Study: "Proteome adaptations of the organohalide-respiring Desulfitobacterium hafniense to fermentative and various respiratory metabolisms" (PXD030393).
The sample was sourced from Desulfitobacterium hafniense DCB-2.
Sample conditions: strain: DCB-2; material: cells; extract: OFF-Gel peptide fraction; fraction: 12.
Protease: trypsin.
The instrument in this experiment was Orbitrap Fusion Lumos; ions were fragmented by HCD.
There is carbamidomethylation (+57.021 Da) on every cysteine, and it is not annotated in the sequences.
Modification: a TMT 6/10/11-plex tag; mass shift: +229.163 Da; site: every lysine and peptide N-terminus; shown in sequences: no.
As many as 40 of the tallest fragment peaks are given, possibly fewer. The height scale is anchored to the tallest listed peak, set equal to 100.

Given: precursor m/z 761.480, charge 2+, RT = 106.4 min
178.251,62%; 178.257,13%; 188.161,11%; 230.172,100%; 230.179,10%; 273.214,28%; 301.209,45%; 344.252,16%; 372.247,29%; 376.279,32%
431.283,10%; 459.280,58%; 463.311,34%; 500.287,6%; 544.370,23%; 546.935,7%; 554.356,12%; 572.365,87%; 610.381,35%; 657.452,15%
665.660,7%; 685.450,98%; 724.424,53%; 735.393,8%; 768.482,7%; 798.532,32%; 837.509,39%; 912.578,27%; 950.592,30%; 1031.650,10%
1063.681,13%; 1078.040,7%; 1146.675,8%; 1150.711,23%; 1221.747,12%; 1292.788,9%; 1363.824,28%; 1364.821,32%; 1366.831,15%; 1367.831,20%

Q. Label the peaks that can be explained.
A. {"376.279": "y1 +K", "463.311": "y2 +S", "610.381": "y3 +F", "724.424": "y4 +N", "837.509": "y5 +I", "950.592": "y6 +L", "1063.681": "y7 +L", "1150.711": "y8 +S", "1221.747": "y9 +A", "301.209": "b1 +A", "372.247": "b2 +A", "459.280": "b3 +S", "572.365": "b4 +L", "685.450": "b5 +L", "798.532": "b6 +I", "912.578": "b7 +N", "1146.675": "b9 +FS", "554.356": "b4-H2O", "273.214": "a1", "344.252": "a2", "431.283": "a3", "544.370": "a4", "657.452": "a5", "230.172": "whole tag"}

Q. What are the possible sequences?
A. AASLLINFSK 99%